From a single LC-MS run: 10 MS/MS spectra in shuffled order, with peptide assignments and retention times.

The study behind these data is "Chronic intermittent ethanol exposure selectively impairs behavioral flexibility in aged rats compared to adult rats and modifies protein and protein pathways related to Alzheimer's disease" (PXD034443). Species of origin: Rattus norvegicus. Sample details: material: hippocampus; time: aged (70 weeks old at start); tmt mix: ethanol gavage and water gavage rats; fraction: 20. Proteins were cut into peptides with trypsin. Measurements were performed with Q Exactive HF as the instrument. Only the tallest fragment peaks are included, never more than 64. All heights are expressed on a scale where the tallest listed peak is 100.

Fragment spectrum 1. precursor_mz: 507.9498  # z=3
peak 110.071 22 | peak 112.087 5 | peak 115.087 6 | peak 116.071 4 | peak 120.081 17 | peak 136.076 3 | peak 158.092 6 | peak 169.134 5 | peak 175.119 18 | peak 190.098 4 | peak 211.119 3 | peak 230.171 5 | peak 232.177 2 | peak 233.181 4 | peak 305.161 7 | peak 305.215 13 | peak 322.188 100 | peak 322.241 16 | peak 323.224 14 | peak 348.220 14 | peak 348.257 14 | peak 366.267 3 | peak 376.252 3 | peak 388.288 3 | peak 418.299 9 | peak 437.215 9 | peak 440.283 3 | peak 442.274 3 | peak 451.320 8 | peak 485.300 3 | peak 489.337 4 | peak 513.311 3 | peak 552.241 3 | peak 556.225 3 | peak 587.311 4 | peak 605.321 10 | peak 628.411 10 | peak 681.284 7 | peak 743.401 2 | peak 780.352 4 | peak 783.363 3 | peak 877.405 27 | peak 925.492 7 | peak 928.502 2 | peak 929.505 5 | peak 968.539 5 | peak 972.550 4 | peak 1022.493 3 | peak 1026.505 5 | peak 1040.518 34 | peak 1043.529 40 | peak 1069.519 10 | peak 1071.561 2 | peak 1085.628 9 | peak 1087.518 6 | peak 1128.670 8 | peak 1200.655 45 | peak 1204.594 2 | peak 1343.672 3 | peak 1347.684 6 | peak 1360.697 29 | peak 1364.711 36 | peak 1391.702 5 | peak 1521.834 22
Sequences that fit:
1. [TMTpro]-LARPVEDDFR | 99%
Peak assignments: y1 +R = 175.119, y2 +F = 322.188, y3 +D = 437.215, y4 +D = 552.241, y5 +E = 681.284, y6 +V = 780.352, y7 +P = 877.405, b1 +[TMTpro]-L = 418.299, b2 +A = 489.337, b3++ +R = 323.224, b7 = 1085.628, b8 +D = 1200.655, y1-NH3 = 158.092, y2-NH3 = 305.161, y9-NH3 = 1087.518, b3-NH3 = 628.411, precursor = 1521.834, int(PVEDD) = 556.225, imm. R-NH3 = 112.087, imm. F = 120.081, whole tag = 305.215
Recorded at 43.3 min

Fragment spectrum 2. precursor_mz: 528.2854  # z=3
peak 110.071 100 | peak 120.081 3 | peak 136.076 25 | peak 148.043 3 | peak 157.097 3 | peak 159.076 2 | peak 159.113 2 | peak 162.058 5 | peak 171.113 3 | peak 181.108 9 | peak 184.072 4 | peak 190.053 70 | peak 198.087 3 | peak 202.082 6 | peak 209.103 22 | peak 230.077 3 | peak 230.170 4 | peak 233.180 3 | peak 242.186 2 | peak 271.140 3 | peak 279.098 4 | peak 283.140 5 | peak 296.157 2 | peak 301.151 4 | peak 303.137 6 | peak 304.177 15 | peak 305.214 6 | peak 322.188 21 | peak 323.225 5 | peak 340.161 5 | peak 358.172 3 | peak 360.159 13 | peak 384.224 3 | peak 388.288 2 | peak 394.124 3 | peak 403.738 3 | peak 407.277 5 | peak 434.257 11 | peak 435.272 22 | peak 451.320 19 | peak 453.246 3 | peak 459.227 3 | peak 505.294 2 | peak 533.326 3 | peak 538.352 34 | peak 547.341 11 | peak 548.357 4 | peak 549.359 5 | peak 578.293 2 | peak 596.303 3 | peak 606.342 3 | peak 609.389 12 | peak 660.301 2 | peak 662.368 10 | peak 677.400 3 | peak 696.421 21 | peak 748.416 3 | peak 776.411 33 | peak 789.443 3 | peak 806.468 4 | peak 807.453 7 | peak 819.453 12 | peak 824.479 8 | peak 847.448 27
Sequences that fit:
1. [Acetyl]-M[Oxidation]IGVNSVQSASK[TMTpro] | 99%
Peak assignments: y1 +K[TMTpro] = 451.320, y2 +S = 538.352, y3 +A = 609.389, y4 +S = 696.421, y5 +Q = 824.479, b1 +[Acetyl]-M[Oxidation] = 190.053, b2 +I = 303.137, b3 +G = 360.159, b4 +V = 459.227, b6 +NS = 660.301, y5-H2O = 806.468, y5-NH3 = 807.453, y5-H2O++ = 403.738, b6-CH4SO = 596.303, a1 = 162.058, int(GVN) = 271.140, int(VNS-H2O) = 283.140, int(VNS) = 301.151, int(GVNS) = 358.172, int(IGVN) = 384.224, whole tag = 305.214
Recorded at 57.7 min

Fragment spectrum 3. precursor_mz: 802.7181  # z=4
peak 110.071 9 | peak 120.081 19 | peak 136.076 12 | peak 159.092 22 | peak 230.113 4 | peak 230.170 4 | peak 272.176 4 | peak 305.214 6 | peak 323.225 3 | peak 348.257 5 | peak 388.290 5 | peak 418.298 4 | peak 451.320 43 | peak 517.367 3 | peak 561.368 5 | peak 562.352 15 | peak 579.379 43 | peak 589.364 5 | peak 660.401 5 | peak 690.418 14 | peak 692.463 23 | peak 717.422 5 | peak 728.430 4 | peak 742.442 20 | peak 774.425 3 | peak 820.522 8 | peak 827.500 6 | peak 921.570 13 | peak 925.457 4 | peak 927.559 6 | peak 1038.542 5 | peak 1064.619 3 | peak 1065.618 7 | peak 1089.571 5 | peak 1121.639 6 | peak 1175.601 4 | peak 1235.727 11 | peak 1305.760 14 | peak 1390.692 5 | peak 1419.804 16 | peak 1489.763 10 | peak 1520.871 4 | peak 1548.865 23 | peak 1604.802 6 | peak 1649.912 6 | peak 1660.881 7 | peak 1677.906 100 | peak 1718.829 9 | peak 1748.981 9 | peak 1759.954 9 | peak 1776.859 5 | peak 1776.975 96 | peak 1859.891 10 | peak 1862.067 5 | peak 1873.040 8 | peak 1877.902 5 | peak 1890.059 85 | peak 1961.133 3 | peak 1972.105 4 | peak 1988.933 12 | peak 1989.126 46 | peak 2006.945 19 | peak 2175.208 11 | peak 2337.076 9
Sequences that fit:
1. [TMTpro]-NGLAGPLHGLANQEVLVWLTQLQK[TMTpro] | 99%
Peak assignments: y1 +K[TMTpro] = 451.320, y2 +Q = 579.379, y3 +L = 692.463, y4 +Q = 820.522, y5 +T = 921.570, b3 +[TMTpro]-NGL = 589.364, b4 +A = 660.401, b5 +G = 717.422, b7 +PL = 927.559, b8 +H = 1064.619, b9 +G = 1121.639, b11 +LA = 1305.760, b12 +N = 1419.804, y2-NH3 = 562.352, a3 = 561.368, imm. H = 110.071, imm. W = 159.092, whole tag = 305.214
Recorded at 99.1 min

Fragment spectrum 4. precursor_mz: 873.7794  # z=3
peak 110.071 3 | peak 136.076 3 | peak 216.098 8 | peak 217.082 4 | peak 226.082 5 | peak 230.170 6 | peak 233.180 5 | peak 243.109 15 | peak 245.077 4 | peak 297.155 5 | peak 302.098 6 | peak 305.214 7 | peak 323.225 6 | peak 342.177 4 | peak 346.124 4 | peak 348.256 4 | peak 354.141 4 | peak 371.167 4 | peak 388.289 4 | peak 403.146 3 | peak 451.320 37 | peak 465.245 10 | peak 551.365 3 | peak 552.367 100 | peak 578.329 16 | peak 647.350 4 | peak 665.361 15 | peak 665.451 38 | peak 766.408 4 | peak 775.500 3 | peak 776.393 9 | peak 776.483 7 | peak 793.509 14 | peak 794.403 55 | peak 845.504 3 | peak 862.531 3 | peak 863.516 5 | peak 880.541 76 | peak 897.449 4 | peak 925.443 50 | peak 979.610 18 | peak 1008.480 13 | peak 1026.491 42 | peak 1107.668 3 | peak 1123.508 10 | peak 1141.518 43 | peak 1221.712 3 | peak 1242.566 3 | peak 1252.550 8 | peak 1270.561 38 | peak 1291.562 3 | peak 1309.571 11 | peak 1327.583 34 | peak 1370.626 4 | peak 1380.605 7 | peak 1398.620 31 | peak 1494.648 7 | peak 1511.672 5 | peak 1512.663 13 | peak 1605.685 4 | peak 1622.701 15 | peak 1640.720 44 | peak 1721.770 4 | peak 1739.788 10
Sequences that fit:
1. [TMTpro]-C[Carbamidomethyl]LSEMTDEGANQVSQITK[TMTpro] | 99%
Peak assignments: y1 +K[TMTpro] = 451.320, y2 +T = 552.367, y3 +I = 665.451, y4 +Q = 793.509, y5 +S = 880.541, y6 +V = 979.610, y7 +Q = 1107.668, y8 +N = 1221.712, b1 +[TMTpro]-C[Carbamidomethyl] = 465.245, b2 +L = 578.329, b3 +S = 665.361, b4 +E = 794.403, b5 +M = 925.443, b6 +T = 1026.491, b7 +D = 1141.518, b8 +E = 1270.561, b9 +G = 1327.583, b10 +A = 1398.620, b11 +N = 1512.663, b12 +Q = 1640.720, b13 +V = 1739.788, y4-H2O = 775.500, y4-NH3 = 776.483, y5-H2O = 862.531, y5-NH3 = 863.516, b3-H2O = 647.350, b4-H2O = 776.393, b6-H2O = 1008.480, b7-H2O = 1123.508, b8-H2O = 1252.550, b9-H2O = 1309.571, b10-H2O = 1380.605, b11-H2O = 1494.648, b12-H2O = 1622.701, b13-H2O = 1721.770, a4 = 766.408, a5 = 897.449, a8 = 1242.566, a10 = 1370.626, int(SQ) = 216.098, int(SE) = 217.082, int(NQ) = 243.109, int(DE) = 245.077, int(DEG) = 302.098, int(NQV) = 342.177, int(TDE) = 346.124, int(GANQ) = 371.167, int(TDEG) = 403.146, whole tag = 305.214
Recorded at 69.6 min

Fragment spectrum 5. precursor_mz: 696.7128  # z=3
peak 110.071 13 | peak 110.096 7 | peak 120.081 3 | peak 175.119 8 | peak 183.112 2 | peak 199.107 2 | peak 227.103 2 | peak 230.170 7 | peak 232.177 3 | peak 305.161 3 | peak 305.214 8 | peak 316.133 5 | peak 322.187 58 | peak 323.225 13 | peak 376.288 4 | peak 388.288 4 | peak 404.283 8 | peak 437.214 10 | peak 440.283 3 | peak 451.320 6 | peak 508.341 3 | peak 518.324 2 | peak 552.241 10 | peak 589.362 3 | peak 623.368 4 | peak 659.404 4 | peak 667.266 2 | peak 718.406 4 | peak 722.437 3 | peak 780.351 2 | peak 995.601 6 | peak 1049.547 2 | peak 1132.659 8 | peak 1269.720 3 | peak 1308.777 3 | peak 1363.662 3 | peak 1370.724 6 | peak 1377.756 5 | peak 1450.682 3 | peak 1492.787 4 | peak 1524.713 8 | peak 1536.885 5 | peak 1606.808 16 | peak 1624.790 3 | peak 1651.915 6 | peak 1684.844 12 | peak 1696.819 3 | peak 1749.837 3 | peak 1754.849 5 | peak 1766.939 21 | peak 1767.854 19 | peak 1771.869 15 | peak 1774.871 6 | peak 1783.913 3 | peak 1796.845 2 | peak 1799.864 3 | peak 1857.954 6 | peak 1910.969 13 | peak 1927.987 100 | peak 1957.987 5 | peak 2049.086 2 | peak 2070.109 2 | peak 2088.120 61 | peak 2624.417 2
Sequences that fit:
1. [TMTpro]-VGGAEGTK[TMTpro]LDDDFR | 99%
Peak assignments: y1 +R = 175.119, y2 +F = 322.187, y3 +D = 437.214, y4 +D = 552.241, y5 +D = 667.266, y6 +L = 780.351, y9 +GTK[TMTpro] = 1370.724, y13 = 1684.844, b1 +[TMTpro]-V = 404.283, b3 +GG = 518.324, b4 +A = 589.362, b5 +E = 718.406, b8 +GTK[TMTpro] = 1308.777, b10 +LD = 1536.885, b11 +D = 1651.915, b12 +D = 1766.939, y2-NH3 = 305.161, a1 = 376.288, precursor = 2088.120, imm. F = 120.081, whole tag = 305.214
Recorded at 51.4 min

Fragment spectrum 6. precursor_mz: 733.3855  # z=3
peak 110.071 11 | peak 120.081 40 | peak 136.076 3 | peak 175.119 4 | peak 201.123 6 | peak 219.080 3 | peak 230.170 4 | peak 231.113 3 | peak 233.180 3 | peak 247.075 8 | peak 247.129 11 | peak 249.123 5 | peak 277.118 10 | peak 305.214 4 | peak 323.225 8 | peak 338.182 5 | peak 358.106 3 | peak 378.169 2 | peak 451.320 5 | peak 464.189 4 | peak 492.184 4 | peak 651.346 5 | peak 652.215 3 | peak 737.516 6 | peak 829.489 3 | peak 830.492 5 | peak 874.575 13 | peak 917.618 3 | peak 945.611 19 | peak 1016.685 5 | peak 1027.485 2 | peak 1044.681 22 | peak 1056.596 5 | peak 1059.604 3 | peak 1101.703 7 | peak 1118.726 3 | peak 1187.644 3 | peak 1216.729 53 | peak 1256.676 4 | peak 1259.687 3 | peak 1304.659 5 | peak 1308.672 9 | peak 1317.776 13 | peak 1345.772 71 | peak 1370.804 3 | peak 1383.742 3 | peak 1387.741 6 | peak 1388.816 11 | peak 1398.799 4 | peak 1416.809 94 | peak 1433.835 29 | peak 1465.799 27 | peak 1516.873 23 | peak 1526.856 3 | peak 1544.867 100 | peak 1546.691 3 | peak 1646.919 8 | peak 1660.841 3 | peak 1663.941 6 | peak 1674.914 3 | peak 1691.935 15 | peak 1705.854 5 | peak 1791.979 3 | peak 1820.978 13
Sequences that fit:
1. [TMTpro]-K[TMTpro]HAVGDEAQFEMDI | 99%
Peak assignments: y2 +DI = 247.129, y3 +M = 378.169, b1 +[TMTpro]-K[TMTpro] = 737.516, b2 +H = 874.575, b3 +A = 945.611, b4 +V = 1044.681, b5 +G = 1101.703, b6 +D = 1216.729, b7 +E = 1345.772, b8 +A = 1416.809, b9 +Q = 1544.867, b10 +F = 1691.935, b11 +E = 1820.978, b8-H2O = 1398.799, b9-H2O = 1526.856, b10-NH3 = 1674.914, a3 = 917.618, a4 = 1016.685, a7 = 1317.776, a8 = 1388.816, a9 = 1516.873, a10 = 1663.941, int(MD-CO) = 219.080, int(MD) = 247.075, int(FE-CO) = 249.123, int(FE) = 277.118, imm. H = 110.071, imm. F = 120.081, whole tag = 305.214
Recorded at 59.6 min

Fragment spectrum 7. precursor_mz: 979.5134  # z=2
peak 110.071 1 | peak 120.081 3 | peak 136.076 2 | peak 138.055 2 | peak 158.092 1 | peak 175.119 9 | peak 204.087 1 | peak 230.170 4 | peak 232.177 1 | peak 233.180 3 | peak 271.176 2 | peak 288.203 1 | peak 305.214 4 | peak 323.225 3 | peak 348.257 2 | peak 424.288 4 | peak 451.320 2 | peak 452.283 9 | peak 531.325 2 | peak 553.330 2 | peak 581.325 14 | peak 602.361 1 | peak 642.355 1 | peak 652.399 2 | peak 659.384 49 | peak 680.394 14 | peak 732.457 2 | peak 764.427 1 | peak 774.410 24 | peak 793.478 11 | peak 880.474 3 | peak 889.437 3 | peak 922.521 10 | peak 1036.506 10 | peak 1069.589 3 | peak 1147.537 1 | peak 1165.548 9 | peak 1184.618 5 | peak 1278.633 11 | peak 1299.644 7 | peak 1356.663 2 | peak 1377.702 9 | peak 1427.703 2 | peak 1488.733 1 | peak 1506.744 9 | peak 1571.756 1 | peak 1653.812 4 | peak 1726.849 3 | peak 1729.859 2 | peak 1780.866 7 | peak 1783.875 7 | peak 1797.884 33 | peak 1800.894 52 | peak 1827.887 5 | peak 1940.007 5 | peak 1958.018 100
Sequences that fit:
1. [TMTpro]-FEVIEFDDGAGSVLR | 99%
Peak assignments: y1 +R = 175.119, y2 +L = 288.203, y5 +GSV = 531.325, y6 +A = 602.361, y7 +G = 659.384, y8 +D = 774.410, y9 +D = 889.437, y10 +F = 1036.506, y11 +E = 1165.548, y12 +I = 1278.633, y13 +V = 1377.702, y14 +E = 1506.744, b1 +[TMTpro]-F = 452.283, b2 +E = 581.325, b3 +V = 680.394, b4 +I = 793.478, b5 +E = 922.521, b6 +F = 1069.589, b7 +D = 1184.618, b8 +D = 1299.644, b9 +G = 1356.663, b10 +A = 1427.703, b12 +GS = 1571.756, y1-NH3 = 158.092, y2-NH3 = 271.176, y7-NH3 = 642.355, y11-H2O = 1147.537, y14-H2O = 1488.733, a1 = 424.288, a2 = 553.330, a3 = 652.399, precursor = 1958.018, imm. F = 120.081, whole tag = 305.214
Recorded at 90.2 min

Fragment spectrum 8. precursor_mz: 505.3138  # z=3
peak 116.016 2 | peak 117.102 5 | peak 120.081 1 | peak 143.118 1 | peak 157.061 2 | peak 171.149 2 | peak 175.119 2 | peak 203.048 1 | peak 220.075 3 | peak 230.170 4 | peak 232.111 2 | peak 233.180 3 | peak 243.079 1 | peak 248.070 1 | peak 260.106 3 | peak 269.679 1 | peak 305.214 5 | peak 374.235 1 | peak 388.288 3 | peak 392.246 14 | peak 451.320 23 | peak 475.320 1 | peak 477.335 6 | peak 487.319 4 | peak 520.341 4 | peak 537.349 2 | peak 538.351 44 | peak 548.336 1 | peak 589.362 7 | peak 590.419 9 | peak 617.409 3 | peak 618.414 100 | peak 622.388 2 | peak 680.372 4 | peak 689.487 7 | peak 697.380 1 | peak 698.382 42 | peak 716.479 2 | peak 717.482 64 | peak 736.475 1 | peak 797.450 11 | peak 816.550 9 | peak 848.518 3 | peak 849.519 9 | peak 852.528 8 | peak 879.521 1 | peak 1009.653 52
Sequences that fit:
1. [TMTpro]-SLLVVC[Carbamidomethyl]SK[TMTpro] | 99%
Peak assignments: y1 +K[TMTpro] = 451.320, y2 +S = 538.351, y2++ = 269.679, y3 +C[Carbamidomethyl] = 698.382, y4 +V = 797.450, b1 +[TMTpro]-S = 392.246, b3 +LL = 618.414, b4 +V = 717.482, b5 +V = 816.550, y2-H2O = 520.341, y3-H2O = 680.372, b2-H2O = 487.319, a2 = 477.335, a3 = 590.419, a4 = 689.487, int(C[Carbamidomethyl]S-CO) = 220.075, int(VC[Carbamidomethyl]-CO) = 232.111, int(C[Carbamidomethyl]S) = 248.070, int(VC[Carbamidomethyl]) = 260.106, whole tag = 305.214
Recorded at 65.7 min

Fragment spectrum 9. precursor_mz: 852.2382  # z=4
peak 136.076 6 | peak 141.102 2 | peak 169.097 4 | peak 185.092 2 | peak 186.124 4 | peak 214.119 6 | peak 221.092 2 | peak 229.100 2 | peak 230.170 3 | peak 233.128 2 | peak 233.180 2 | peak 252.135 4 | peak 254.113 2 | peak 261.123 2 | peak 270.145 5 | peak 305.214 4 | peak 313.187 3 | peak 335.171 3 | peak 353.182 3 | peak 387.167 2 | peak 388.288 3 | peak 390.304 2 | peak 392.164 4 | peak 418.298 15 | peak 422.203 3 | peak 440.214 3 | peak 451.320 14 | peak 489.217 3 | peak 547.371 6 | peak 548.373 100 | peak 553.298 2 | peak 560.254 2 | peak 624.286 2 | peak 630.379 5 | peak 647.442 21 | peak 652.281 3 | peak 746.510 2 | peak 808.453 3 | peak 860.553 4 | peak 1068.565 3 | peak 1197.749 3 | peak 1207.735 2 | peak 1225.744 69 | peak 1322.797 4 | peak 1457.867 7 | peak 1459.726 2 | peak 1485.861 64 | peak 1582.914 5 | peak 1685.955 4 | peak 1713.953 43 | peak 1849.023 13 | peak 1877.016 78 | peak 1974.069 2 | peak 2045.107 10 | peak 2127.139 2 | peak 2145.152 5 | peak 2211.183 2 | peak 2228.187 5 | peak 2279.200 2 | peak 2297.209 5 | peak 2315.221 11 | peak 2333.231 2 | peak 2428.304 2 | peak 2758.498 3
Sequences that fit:
1. [TMTpro]-LPDYK[TMTpro]PYPMYPATTSLVNVVPK[TMTpro] | 99%
Peak assignments: y1 +K[TMTpro] = 451.320, y2 +P = 548.373, y3 +V = 647.442, y4 +V = 746.510, y5 +N = 860.553, b1 +[TMTpro]-L = 418.298, b3 +PD = 630.379, b5 +YK[TMTpro] = 1225.744, b6 +P = 1322.797, b7 +Y = 1485.861, b8 +P = 1582.914, b9 +M = 1713.953, b10 +Y = 1877.016, b11 +P = 1974.069, b12 +A = 2045.107, b5-H2O = 1207.735, a1 = 390.304, a5 = 1197.749, a7 = 1457.867, a9 = 1685.955, a10 = 1849.023, int(PA-CO) = 141.102, int(PA) = 169.097, int(VN-CO) = 186.124, int(VN) = 214.119, int(PM) = 229.100, int(PY-CO) = 233.128, int(PAT-H2O) = 252.135, int(PY) = 261.123, int(PAT) = 270.145, int(VNV) = 313.187, int(YPM) = 392.164, int(PYPM) = 489.217, int(PMYPA) = 560.254, int(PYPMY) = 652.281, int(PDYK[TMTpro]) = 808.453, int(PDYK[TMTpro]PY) = 1068.565, imm. Y = 136.076, whole tag = 305.214
Recorded at 88.2 min

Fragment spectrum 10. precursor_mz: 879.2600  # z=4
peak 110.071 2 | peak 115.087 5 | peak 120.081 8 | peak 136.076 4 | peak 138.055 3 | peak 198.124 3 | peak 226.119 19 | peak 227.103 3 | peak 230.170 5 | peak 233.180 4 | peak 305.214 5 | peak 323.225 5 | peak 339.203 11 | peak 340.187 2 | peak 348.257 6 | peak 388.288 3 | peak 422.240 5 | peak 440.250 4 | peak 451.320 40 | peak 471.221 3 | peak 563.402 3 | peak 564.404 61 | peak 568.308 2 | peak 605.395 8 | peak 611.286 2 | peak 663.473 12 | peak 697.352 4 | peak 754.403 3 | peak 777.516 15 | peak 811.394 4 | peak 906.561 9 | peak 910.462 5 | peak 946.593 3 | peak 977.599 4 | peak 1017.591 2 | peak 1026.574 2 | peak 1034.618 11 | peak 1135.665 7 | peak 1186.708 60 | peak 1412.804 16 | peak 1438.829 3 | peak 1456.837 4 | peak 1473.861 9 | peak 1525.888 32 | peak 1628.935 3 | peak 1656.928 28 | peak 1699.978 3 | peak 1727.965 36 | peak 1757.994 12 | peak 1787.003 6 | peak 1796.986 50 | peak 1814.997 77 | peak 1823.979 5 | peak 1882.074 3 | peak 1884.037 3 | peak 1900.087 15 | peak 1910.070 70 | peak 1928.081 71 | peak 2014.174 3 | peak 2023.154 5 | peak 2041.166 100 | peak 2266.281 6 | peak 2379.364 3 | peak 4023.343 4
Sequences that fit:
1. [TMTpro]-SNFTK[TMTpro]PELMASLLPQLTGAENVLK[TMTpro] | 99%
Peak assignments: y1 +K[TMTpro] = 451.320, y2 +L = 564.404, y3 +V = 663.473, y4 +N = 777.516, y5 +E = 906.561, y6 +A = 977.599, y7 +G = 1034.618, y8 +T = 1135.665, y11 +PQL = 1473.861, b4 = 754.403, b5 +K[TMTpro] = 1186.708, b7 +PE = 1412.804, b8 +L = 1525.888, b9 +M = 1656.928, b10 +A = 1727.965, b11 +S = 1814.997, b12 +L = 1928.081, b13 +L = 2041.166, b15 +PQ = 2266.281, b16 +L = 2379.364, y7-NH3 = 1017.591, y11-NH3 = 1456.837, b11-H2O = 1796.986, b12-H2O = 1910.070, b13-H2O = 2023.154, a9 = 1628.935, a10 = 1699.978, a11 = 1787.003, a12 = 1900.087, int(PQ-CO) = 198.124, int(PQ) = 226.119, int(PE) = 227.103, int(LPQ) = 339.203, int(PEL) = 340.187, int(PQLT) = 440.250, int(PQLTGA) = 568.308, imm. F = 120.081, whole tag = 305.214
Recorded at 97.6 min